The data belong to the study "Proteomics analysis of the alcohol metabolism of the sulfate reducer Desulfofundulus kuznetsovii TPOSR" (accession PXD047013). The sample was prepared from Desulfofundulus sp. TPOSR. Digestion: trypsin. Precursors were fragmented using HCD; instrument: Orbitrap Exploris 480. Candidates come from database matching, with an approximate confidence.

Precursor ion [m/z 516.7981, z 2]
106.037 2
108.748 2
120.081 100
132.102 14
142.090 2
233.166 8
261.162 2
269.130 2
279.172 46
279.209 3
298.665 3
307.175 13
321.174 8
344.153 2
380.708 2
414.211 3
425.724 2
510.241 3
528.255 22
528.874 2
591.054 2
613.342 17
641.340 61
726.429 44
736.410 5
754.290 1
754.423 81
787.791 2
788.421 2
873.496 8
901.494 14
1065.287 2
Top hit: ERQNLIFL - 99%
Formula: C47H77N13O13
Precursor error: +5.1 ppm
Bonds covered: 5 of 7
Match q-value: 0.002
Protein match: DUF7744 domain-containing protein (SAMN02745219_00714, A0A1M6CPV5)
Residues: 624-631
Neutral mass: 1031.582 Da
Stretches of unproven order: E1-Q3
Fragment ions: 132.102: y1+, 279.172: y2+, 414.211: b3+, 528.255: b4+, 641.340: b5+, 321.174: b5++, 754.423: b6+, 901.494: b7+, 261.162: y2-H2O+, 510.241: b4-H2O+, 736.410: b6-H2O+, 613.342: a5+, 726.429: a6+, 873.496: a7+, 120.081: imm(F)